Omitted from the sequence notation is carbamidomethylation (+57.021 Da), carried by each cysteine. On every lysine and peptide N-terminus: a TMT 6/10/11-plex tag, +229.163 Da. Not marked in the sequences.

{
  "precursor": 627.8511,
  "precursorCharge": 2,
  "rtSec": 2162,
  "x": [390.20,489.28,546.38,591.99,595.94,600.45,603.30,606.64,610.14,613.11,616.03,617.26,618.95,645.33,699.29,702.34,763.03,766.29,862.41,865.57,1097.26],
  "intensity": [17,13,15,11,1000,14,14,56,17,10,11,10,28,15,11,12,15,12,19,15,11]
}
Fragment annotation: prec-H2O²⁺ = 618.95
Best candidate: CVGVM[+15.9949]SK (0.90)
Modifications: oxidation on M5; Formula: C47[13C]8H97N11[15N]2O15S2; Explained intensity: 2%; Cleavages seen: 0 of 6; From protein: TATA-binding protein-associated factor 172 (BTAF1, O14981); Residues whose order the peaks leave open: C1-K7

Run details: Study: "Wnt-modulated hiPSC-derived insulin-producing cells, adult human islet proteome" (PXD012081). Organism(s): Homo sapiens. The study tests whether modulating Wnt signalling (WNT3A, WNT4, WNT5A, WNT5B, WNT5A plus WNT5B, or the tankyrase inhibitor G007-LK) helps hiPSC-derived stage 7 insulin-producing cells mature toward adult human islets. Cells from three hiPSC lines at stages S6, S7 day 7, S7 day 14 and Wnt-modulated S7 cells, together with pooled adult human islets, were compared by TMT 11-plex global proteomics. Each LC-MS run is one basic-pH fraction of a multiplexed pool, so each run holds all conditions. Experimental condition: run type: fraction series; material: hiPSC-derived pancreatic endocrine cells and adult pancreatic islets (mixed in TMT pool); extract: basic pH reversed-phase peptide fraction. Cleaved with trypsin. Mass spectrometer: Orbitrap Fusion. Fragmentation method: CID. Fragment m/z values are accurate only to about 0.5.